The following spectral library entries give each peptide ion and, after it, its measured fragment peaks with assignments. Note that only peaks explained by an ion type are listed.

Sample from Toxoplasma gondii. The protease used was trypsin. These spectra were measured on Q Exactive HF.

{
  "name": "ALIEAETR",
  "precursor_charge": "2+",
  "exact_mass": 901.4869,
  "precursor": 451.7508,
  "peak_mz": [84.04, 86.10, 102.05, 157.13, 175.12, 185.13, 201.09, 215.14, 243.13, 276.17, 298.21, 476.25, 587.27, 605.29, 718.37],
  "int": [5, 100, 3, 28, 10, 20, 3, 9, 5, 8, 3, 20, 4, 30, 16],
  "ion": ["imm(E-H2O)", "imm(L/I)", "imm(E)", "a2", "y1", "b2", "internal-EA", "internal-IE-CO", "internal-IE", "y2", "b3", "y4", "y5-H2O", "y5", "y6"]
}
Est. probability: 0.99

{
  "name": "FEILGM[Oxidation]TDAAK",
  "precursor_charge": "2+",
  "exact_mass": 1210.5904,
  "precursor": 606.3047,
  "peak_mz": [86.10, 102.06, 120.08, 129.10, 147.11, 249.12, 277.12, 289.19, 390.20, 505.26, 645.32, 709.32, 758.41, 822.40, 871.49, 935.48, 1046.53],
  "int": [25, 5, 69, 4, 6, 49, 100, 8, 16, 5, 32, 42, 23, 31, 17, 16, 5],
  "ion": ["imm(L/I)", "imm(E)", "imm(F)", "y1-H2O", "y1", "a2", "b2", "y3", "b3", "y5", "y7-CH4SO", "y7", "y8-CH4SO", "y8", "y9-CH4SO", "y9", "y10-H2O"]
}
Est. probability: 0.99